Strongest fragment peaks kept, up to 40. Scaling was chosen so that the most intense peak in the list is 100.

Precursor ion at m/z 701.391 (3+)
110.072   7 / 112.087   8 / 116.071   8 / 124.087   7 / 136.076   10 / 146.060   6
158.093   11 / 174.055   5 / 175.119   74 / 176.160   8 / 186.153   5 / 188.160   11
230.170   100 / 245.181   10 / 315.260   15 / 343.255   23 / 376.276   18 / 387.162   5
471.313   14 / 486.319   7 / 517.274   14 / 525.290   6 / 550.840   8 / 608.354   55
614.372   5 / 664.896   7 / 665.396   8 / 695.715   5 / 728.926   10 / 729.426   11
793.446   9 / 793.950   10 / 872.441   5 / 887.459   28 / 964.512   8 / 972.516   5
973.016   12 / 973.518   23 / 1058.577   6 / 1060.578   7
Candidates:
  (+229.16)-LQE(+14.02)K(+229.16)EDLQELNDR (fairly high, 90%)
PTMs: a TMT 6/10/11-plex tag on the N-terminus, methylation on E3 and a TMT 6/10/11-plex tag on K4
Chemical formula: C84[13C]8H154N22[15N]2O31
Calculated monoisotopic mass: 2101.1421 Da
Bond coverage: 10 of 12
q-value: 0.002
Protein's organism: Mus musculus
Measured neutral mass: 2101.151 Da
Fragment annotation:
175.119,y(1)
517.274,y(4)
887.459,y(7)
343.255,b(1)
471.313,b(2)
614.372,b(3)
486.319,b(4)^2
550.840,b(5)^2
608.354,b(6)^2
664.896,b(7)^2
728.926,b(8)^2
793.446,b(9)^2
158.093,y(1)-NH3
387.162,y(3)-NH3
315.260,a(1)
695.715,p-NH3^3
112.087,imm(R-NH3)
230.170,cleaved tag
665.396,b(7)^2+i
729.426,b(8)^2+i
793.950,b(9)^2+i

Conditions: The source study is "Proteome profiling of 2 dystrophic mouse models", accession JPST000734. The origin of the sample is Mus musculus. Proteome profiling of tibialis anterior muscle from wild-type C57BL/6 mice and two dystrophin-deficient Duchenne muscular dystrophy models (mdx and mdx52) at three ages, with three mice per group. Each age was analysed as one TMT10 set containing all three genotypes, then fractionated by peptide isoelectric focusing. Sample details: strain: C57BL/6 background; material: tibialis anterior muscle; health: mixed: healthy and Duchenne muscular dystrophy models; time: 16 weeks of age; multiplexed genotypes: wild type, mdx, mdx52 (3 mice each); fraction: IEF fraction 43. Peptides were produced with trypsin as the protease. Fragment spectra were generated by HCD and measured on Q Exactive.